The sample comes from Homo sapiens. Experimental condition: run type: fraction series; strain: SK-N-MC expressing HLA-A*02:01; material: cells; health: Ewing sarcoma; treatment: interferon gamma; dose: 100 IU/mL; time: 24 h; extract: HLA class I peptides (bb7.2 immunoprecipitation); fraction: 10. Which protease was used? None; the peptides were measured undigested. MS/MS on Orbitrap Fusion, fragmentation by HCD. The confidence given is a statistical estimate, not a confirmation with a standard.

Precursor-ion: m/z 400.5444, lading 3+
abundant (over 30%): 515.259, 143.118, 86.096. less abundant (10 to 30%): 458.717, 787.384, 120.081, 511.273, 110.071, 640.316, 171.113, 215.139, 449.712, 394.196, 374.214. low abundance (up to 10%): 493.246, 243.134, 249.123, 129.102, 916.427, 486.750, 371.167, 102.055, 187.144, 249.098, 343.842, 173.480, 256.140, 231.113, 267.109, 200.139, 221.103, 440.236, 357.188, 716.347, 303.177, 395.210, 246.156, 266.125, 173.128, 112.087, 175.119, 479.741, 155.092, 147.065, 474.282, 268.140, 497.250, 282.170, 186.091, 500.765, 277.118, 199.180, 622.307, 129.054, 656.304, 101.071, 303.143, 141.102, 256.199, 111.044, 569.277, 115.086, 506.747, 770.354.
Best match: GLLEFEHQRA 0.99
Modifications: none | Elemental formula: C53H82N16O16 | Monoisotopic mass: 1198.6095 Da | Precursor mass error: +1.6 ppm | Share of listed intensity explained: 83% | Bond coverage: 7 of 9 | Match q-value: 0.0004 | Species: Homo sapiens | Residues whose order the peaks leave open: G1-L2, R9-A10
Peak identities: [(86.096, "immonium L/I"), (101.071, "immonium Q"), (102.055, "immonium E"), (110.071, "immonium H"), (112.087, "immonium R-NH3"), (120.081, "immonium F"), (143.118, "a2"), (171.113, "b2"), (215.139, "internal LE-CO"), (243.134, "internal LE"), (246.156, "y2"), (249.098, "internal EH-H2O"), (249.123, "internal EF-CO"), (256.140, "y4 2+"), (256.199, "a3"), (266.125, "internal HQ"), (267.109, "internal EH"), (277.118, "internal EF"), (343.842, "y8 3+"), (357.188, "y3-NH3"), (374.214, "y3"), (394.196, "y6 2+"), (449.712, "y7-H2O 2+"), (458.717, "y7 2+"), (506.747, "y8-NH3 2+"), (511.273, "y4"), (515.259, "y8 2+"), (622.307, "y5-H2O"), (640.316, "y5"), (770.354, "y6-NH3"), (787.384, "y6"), (916.427, "y7")]